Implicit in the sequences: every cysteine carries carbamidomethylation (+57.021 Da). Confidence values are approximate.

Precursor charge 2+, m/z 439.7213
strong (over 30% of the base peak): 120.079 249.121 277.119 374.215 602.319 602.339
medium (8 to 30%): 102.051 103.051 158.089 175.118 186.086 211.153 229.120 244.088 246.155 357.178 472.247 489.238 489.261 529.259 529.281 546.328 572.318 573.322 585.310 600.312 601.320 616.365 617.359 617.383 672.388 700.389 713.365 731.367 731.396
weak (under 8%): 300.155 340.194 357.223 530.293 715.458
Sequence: FELDQAR (99%)
Bonds covered: 6 of 6; Measured neutral mass: 877.428 Da
What each peak is: 175.118: y1, 246.155: y2, 374.215: y3, 489.238: y4, 602.319: y5, 731.367: y6, 277.119: b2, 585.310: y5-NH3, 713.365: y6-H2O, 357.178: y6-H2O^2, 249.121: a2, 120.079: Imm-F
Likely interfering peptide: RVTDGAVADIVAK [z=3] - 357.223: b3, 472.247: b4, 600.312: b6, 616.365: y6

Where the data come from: The digestion used trypsin. MS instrument: TripleTOF 5600.